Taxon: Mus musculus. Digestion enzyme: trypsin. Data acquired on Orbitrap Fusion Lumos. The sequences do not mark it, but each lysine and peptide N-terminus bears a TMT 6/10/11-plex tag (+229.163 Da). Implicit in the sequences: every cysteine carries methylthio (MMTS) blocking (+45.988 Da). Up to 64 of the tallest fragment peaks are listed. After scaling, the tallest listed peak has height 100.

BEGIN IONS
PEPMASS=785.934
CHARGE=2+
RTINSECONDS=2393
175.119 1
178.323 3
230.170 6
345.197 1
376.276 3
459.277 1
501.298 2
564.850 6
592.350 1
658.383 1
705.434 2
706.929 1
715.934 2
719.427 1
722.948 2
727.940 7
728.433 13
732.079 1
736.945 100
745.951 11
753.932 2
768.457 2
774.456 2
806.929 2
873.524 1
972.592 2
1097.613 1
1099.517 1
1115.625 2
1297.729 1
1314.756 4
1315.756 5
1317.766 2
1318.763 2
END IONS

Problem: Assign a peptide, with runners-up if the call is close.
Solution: DRVVS(+79.97)LSEK - confident, 99%

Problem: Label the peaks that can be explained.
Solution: 230.17 whole tag, 345.20 b1, 376.28 y1, 501.30 b2, 564.85 y8-H3PO4^2+, 592.35 y3, 705.43 y4, 736.95 precursor-H3PO4^2+, 768.46 b5-H3PO4, 774.46 y5-H3PO4, 873.52 y6-H3PO4, 972.59 y7-H3PO4, 1097.61 b8-H3PO4

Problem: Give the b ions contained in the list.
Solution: b1 and b2.